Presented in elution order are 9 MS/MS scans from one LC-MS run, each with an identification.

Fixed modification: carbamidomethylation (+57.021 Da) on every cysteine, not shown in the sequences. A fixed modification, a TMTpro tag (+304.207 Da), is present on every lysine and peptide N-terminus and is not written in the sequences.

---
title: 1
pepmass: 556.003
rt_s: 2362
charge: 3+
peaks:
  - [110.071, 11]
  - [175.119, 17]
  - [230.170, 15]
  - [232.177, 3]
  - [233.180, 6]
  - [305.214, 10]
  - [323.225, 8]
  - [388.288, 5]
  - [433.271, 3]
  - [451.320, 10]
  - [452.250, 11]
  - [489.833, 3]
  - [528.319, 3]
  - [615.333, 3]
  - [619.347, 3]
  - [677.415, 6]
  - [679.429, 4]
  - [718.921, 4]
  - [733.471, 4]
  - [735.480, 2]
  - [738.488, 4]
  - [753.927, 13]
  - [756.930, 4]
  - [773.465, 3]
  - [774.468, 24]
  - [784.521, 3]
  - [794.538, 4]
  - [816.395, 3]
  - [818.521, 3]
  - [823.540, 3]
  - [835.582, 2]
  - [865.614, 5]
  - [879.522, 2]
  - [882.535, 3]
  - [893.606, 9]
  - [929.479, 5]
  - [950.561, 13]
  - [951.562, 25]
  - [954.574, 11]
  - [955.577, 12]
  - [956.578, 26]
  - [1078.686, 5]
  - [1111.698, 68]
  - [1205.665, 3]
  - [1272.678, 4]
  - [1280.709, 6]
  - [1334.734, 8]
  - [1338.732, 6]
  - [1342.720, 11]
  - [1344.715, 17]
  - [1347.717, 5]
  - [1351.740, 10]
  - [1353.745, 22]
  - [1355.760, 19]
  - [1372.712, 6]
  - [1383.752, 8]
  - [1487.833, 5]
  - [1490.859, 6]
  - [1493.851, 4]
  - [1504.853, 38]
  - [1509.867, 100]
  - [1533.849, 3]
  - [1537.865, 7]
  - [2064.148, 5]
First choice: KLNNLNADR, 0.90
Modifications: only the fixed ones | Precursor neutral mass: 1664.987 Da
Peak labels: {"175.119": "y1", "816.395": "y7", "929.479": "y8", "1078.686": "b4", "305.214": "tag ion"}

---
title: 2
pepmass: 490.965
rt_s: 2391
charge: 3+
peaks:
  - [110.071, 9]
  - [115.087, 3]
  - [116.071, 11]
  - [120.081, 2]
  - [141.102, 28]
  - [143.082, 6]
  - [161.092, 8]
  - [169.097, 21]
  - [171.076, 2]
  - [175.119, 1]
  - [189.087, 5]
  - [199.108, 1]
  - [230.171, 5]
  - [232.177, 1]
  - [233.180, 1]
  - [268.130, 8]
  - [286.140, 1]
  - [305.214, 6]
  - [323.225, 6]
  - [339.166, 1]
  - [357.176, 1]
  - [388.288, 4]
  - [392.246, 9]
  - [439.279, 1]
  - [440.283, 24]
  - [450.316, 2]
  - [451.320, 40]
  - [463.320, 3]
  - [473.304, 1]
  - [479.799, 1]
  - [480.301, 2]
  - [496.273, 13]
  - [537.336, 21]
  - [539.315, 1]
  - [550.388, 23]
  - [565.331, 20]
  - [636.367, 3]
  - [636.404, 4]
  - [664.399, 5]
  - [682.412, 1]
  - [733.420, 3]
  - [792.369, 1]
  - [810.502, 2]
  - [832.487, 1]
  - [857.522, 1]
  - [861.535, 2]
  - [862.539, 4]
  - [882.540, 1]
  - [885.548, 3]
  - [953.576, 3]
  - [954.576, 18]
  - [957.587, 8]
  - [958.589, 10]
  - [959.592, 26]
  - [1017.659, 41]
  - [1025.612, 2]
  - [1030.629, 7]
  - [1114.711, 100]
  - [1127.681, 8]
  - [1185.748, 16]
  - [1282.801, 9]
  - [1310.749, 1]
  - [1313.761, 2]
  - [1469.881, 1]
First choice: STPAPYVK, 0.90
Modifications: only the fixed ones | Source protein: Regulating synaptic membrane exocytosis protein 1 (Rims1, Q9JIR4) | Organism: Rattus norvegicus | Precursor neutral mass: 1469.873 Da
Peak labels: {"451.320": "y1", "550.388": "y2", "810.502": "y4", "392.246": "b1", "305.214": "tag ion"}

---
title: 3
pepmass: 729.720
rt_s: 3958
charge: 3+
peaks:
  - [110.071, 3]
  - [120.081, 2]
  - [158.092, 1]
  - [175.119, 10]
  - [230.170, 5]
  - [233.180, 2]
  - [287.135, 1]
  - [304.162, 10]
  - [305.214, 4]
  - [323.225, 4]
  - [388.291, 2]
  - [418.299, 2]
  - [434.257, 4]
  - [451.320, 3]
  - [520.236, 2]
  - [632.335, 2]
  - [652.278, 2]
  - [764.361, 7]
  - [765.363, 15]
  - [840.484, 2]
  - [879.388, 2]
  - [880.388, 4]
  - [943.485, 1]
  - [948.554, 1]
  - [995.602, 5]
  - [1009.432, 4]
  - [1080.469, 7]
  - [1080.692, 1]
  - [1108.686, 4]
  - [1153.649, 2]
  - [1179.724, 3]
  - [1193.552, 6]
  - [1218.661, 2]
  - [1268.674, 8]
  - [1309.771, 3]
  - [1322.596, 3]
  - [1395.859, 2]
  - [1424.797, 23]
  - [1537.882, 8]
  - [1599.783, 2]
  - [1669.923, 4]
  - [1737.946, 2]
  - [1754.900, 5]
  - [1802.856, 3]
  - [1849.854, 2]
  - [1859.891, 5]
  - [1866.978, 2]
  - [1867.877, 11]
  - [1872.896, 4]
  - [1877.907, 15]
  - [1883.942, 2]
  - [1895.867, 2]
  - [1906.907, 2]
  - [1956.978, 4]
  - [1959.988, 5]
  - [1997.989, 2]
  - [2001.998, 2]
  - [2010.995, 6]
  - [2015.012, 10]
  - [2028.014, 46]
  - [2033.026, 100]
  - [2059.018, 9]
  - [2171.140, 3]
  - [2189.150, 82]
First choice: EKELAEDIMSEER, 0.90
Modifications: only the fixed ones | Source protein: Tetratricopeptide repeat protein 19, mitochondrial (Ttc19, D4A6D7) | Organism: Rattus norvegicus | Precursor neutral mass: 2186.138 Da
Peak labels: {"175.119": "y1", "304.162": "y2", "520.236": "y4", "764.361": "y6", "879.388": "y7", "434.257": "b1", "995.602": "b3", "1108.686": "b4", "1179.724": "b5", "158.092": "y1-17", "287.135": "y2-17", "1866.978": "b11-17", "1080.692": "a4", "305.214": "tag ion"}

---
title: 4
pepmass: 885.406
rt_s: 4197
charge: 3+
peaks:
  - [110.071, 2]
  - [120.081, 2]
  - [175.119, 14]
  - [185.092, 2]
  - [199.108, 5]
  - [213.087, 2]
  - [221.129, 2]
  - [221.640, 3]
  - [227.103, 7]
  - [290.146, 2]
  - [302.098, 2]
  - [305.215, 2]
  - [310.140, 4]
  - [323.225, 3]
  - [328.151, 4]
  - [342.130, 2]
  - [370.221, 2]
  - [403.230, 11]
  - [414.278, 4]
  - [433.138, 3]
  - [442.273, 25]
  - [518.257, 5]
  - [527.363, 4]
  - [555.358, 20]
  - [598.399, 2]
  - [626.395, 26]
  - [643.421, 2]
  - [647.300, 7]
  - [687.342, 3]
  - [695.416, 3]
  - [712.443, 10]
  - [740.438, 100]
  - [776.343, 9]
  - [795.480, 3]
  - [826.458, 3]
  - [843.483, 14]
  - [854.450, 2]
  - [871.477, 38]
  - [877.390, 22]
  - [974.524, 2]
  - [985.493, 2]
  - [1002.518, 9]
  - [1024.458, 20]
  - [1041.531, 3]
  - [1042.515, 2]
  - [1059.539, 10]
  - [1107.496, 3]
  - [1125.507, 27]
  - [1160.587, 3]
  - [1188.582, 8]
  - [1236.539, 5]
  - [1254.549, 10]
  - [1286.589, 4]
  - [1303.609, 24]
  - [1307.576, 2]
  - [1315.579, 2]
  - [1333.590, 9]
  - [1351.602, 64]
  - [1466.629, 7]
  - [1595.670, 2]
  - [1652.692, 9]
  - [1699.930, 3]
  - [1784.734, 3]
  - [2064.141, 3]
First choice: HLANMMGEDPETFTEEDIDR, 0.99
Modifications: only the fixed ones | Source protein: Small ribosomal subunit protein uS9m (Mrps9, A6INQ7) | Organism: Rattus norvegicus | Precursor neutral mass: 2653.196 Da
Peak labels: {"175.119": "y1", "290.146": "y2", "403.230": "y3", "518.257": "y4", "647.300": "y5", "776.343": "y6", "877.390": "y7", "1024.458": "y8", "1125.507": "y9", "1254.549": "y10", "1351.602": "y11", "1466.629": "y12", "1595.670": "y13", "1652.692": "y14", "442.273": "b1", "221.640": "b1(2+)", "555.358": "b2", "626.395": "b3", "740.438": "b4", "871.477": "b5", "1002.518": "b6", "1059.539": "b7", "1188.582": "b8", "1303.609": "b9", "1107.496": "y9-18", "1236.539": "y10-18", "1333.590": "y11-18", "854.450": "b5-17", "985.493": "b6-17", "1041.531": "b7-18", "1042.515": "b7-17", "1286.589": "b9-17", "414.278": "a1", "527.363": "a2", "598.399": "a3", "712.443": "a4", "843.483": "a5", "974.524": "a6", "1160.587": "a8", "185.092": "int(DP-28)", "199.108": "int(PE-28)", "213.087": "int(DP)", "227.103": "int(PE)", "302.098": "int(GED)", "310.140": "int(PET-18)", "328.151": "int(PET)", "342.130": "int(EDP)", "433.138": "int(MGED)", "110.071": "imm(H)", "120.081": "imm(F)", "305.215": "tag ion"}

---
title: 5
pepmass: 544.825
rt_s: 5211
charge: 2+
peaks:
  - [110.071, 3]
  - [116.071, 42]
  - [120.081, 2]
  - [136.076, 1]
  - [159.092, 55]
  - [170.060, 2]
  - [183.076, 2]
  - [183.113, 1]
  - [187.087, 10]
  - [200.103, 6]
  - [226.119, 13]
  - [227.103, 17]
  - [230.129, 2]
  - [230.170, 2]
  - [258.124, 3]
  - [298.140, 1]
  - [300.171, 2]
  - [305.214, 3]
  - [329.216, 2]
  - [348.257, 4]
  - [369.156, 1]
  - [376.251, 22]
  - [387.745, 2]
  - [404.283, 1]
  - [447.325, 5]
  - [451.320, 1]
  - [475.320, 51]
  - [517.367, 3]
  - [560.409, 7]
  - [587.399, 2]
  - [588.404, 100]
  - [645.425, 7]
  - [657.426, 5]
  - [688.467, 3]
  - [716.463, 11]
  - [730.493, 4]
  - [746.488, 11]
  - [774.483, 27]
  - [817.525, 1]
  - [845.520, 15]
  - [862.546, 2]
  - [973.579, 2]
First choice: AVLWAQP, 0.99
Modifications: only the fixed ones | Source protein: Autophagy-related protein 16-1 (Atg16l1, A0A0G2K9U6) | Organism: Rattus norvegicus | Precursor neutral mass: 1087.635 Da
Peak labels: {"116.071": "y1", "376.251": "b1", "475.320": "b2", "588.404": "b3", "774.483": "b4", "845.520": "b5", "973.579": "b6", "226.119": "y2-18", "227.103": "y2-17", "298.140": "y3-17", "348.257": "a1", "447.325": "a2", "560.409": "a3", "746.488": "a4", "817.525": "a5", "200.103": "int(AQ)", "230.129": "int(WA-28)", "258.124": "int(WA)", "300.171": "int(LW)", "159.092": "imm(W)", "305.214": "tag ion"}

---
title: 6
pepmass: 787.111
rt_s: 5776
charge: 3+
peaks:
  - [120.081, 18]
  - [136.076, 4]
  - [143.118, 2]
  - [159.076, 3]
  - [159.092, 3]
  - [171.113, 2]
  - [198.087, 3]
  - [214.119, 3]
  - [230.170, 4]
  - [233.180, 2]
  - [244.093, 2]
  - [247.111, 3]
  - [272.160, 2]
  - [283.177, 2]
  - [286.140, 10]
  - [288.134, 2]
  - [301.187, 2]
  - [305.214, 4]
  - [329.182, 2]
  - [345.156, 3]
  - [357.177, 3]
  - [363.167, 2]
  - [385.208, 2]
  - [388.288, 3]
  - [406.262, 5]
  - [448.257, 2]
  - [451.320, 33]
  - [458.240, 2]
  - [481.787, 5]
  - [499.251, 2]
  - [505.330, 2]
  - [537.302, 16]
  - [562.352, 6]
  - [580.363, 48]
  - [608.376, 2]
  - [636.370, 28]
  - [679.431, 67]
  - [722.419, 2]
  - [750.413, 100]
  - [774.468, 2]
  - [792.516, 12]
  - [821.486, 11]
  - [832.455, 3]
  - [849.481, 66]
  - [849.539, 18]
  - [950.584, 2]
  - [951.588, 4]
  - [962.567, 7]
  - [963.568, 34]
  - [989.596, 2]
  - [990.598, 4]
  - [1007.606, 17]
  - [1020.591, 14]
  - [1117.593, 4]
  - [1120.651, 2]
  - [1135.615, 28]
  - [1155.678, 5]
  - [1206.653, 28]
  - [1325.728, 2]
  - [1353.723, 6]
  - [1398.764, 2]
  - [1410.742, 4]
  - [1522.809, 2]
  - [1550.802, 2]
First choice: TMVNVLGDAFGTGIVEK, 0.99
Modifications: only the fixed ones | Source protein: Excitatory amino acid transporter 3 (Slc1a1, P51907) | Organism: Rattus norvegicus | Precursor neutral mass: 2358.311 Da
Peak labels: {"451.320": "y1", "580.363": "y2", "679.431": "y3", "792.516": "y4", "849.539": "y5", "950.584": "y6", "1007.606": "y7", "406.262": "b1", "537.302": "b2", "636.370": "b3", "750.413": "b4", "849.481": "b5", "962.567": "b6", "562.352": "y2-18", "989.596": "y7-18", "832.455": "b5-17", "1117.593": "b8-17", "608.376": "a3", "722.419": "a4", "821.486": "a5", "143.118": "int(LG-28)", "159.076": "int(GT)", "171.113": "int(LG)", "214.119": "int(VN)", "244.093": "int(GDA)", "272.160": "int(TGI)", "286.140": "int(LGD)", "329.182": "int(GTGI)", "357.177": "int(LGDA)", "363.167": "int(FGTG)", "385.208": "int(VLGD)", "120.081": "imm(F)", "305.214": "tag ion"}

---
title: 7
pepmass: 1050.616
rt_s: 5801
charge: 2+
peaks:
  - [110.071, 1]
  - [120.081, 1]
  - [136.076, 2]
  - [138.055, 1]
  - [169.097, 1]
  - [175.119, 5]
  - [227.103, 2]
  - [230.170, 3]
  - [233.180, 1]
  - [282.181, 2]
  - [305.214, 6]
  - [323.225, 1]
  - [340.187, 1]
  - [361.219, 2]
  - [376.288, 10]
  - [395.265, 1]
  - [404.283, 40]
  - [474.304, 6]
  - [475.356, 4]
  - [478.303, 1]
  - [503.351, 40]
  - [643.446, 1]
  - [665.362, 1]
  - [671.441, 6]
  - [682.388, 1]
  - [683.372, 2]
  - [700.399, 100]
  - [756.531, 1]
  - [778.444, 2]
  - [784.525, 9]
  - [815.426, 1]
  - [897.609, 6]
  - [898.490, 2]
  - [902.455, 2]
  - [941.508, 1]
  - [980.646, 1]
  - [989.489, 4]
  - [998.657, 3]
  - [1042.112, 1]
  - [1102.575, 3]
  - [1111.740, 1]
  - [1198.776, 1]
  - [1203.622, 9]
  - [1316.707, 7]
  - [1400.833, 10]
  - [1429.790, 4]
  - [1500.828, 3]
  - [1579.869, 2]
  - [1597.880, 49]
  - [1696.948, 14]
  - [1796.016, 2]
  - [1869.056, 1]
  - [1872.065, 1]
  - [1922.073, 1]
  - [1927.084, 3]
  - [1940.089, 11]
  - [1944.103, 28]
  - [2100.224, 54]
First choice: VVPALITLSSDPEISVR, 0.99
Modifications: only the fixed ones | Source protein: RAB11-binding protein RELCH (Relch, A0A8I5ZRA1) | Organism: Rattus norvegicus | Precursor neutral mass: 2099.217 Da
Peak labels: {"175.119": "y1", "361.219": "y3", "474.304": "y4", "700.399": "y6", "815.426": "y7", "902.455": "y8", "989.489": "y9", "1102.575": "y10", "1203.622": "y11", "1316.707": "y12", "1429.790": "y13", "1500.828": "y14", "1597.880": "y15", "1696.948": "y16", "404.283": "b1", "503.351": "b2", "671.441": "b4", "784.525": "b5", "897.609": "b6", "998.657": "b7", "1111.740": "b8", "1198.776": "b9", "1400.833": "b11", "682.388": "y6-18", "683.372": "y6-17", "1579.869": "y15-18", "980.646": "b7-18", "376.288": "a1", "475.356": "a2", "643.446": "a4", "756.531": "a5", "1042.112": "parent-17(2+)", "2100.224": "parent", "169.097": "int(PA)", "227.103": "int(PE)", "282.181": "int(PAL)", "340.187": "int(PEI)", "395.265": "int(PALI)", "305.214": "tag ion"}

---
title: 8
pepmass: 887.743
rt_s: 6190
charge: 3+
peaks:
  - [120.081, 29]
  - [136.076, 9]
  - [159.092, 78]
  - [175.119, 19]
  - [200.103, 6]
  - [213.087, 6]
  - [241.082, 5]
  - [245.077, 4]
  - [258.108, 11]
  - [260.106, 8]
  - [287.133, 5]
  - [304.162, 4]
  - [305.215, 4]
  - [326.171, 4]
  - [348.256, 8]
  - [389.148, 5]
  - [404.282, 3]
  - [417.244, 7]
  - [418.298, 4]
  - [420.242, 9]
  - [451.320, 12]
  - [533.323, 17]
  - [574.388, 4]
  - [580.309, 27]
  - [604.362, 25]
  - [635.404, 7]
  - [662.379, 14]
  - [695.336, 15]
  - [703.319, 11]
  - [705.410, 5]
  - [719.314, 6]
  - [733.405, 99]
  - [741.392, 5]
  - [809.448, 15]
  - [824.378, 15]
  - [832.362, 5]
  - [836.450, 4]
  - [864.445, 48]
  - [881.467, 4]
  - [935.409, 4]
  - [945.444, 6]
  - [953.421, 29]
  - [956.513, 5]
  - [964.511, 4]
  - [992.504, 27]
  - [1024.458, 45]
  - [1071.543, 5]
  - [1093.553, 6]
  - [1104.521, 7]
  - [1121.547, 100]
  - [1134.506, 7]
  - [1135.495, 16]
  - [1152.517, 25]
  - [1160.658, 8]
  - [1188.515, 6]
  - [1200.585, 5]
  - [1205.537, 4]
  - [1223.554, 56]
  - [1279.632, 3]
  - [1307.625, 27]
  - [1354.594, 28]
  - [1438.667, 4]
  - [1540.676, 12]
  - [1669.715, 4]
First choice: DLAEMQEWMAQAEEDYLER, 0.99
Modifications: only the fixed ones | Source protein: Utrophin (Utrn, G3V7L1) | Organism: Rattus norvegicus | Precursor neutral mass: 2660.207 Da
Peak labels: {"175.119": "y1", "304.162": "y2", "417.244": "y3", "580.309": "y4", "695.336": "y5", "824.378": "y6", "953.421": "y7", "1024.458": "y8", "1152.517": "y9", "1223.554": "y10", "1354.594": "y11", "1540.676": "y12", "1669.715": "y13", "420.242": "b1", "533.323": "b2", "604.362": "b3", "733.405": "b4", "864.445": "b5", "992.504": "b6", "1121.547": "b7", "1307.625": "b8", "1438.667": "b9", "287.133": "y2-17", "935.409": "y7-18", "1134.506": "y9-18", "1135.495": "y9-17", "1205.537": "y10-18", "1104.521": "b7-17", "705.410": "a4", "836.450": "a5", "964.511": "a6", "1093.553": "a7", "1279.632": "a8", "200.103": "int(AQ)", "245.077": "int(ED)", "258.108": "int(QE)", "260.106": "int(MQ)", "389.148": "int(EMQ)", "136.076": "imm(Y)", "159.092": "imm(W)", "305.215": "tag ion"}

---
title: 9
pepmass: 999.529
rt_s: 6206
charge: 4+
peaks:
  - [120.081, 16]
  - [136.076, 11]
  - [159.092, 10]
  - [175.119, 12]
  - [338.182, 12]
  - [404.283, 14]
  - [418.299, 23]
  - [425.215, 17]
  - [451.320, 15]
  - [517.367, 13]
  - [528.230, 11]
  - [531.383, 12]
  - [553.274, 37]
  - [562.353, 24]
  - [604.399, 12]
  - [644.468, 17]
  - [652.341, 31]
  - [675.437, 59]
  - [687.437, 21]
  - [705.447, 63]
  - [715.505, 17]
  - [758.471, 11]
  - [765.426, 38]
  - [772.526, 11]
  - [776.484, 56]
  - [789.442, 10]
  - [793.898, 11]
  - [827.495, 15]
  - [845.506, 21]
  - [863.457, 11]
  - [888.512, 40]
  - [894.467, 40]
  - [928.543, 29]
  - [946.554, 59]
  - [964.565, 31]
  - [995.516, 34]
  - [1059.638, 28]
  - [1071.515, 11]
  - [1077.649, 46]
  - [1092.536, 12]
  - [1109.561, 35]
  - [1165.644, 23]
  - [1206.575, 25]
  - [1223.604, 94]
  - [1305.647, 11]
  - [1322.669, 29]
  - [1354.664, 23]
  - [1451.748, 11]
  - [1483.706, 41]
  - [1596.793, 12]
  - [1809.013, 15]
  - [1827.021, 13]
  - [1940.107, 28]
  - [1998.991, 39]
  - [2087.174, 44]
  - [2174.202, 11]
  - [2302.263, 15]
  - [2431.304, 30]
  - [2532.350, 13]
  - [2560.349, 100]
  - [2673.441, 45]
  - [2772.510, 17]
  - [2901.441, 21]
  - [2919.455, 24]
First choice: LSGLTSTLPDTVLSHLFSQEELVNNTELVQSYR, 0.99
Modifications: only the fixed ones | Source protein: Protein NDRG4 (Ndrg4, Q9Z2L9) | Organism: Rattus norvegicus | Precursor neutral mass: 3994.087 Da
Peak labels: {"175.119": "y1", "338.182": "y2", "425.215": "y3", "553.274": "y4", "652.341": "y5", "765.426": "y6", "894.467": "y7", "995.516": "y8", "1109.561": "y9", "1223.604": "y10", "1322.669": "y11", "418.299": "b1", "562.353": "b3", "675.437": "b4", "776.484": "b5", "964.565": "b7", "1077.649": "b8", "1827.021": "b15", "1940.107": "b16", "2087.174": "b17", "2174.202": "b18", "2302.263": "b19", "2431.304": "b20", "2560.349": "b21", "2673.441": "b22", "2772.510": "b23", "1092.536": "y9-17", "1206.575": "y10-17", "1305.647": "y11-17", "2901.441": "y25-17", "758.471": "b5-18", "845.506": "b6-18", "946.554": "b7-18", "1059.638": "b8-18", "1809.013": "b15-18", "2532.350": "a21", "120.081": "imm(F)", "136.076": "imm(Y)"}

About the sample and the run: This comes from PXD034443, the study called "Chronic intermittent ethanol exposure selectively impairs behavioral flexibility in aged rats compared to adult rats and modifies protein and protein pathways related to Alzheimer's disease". The sample under study is from Rattus norvegicus. Protease for the digest: trypsin. Data were collected on Q Exactive HF.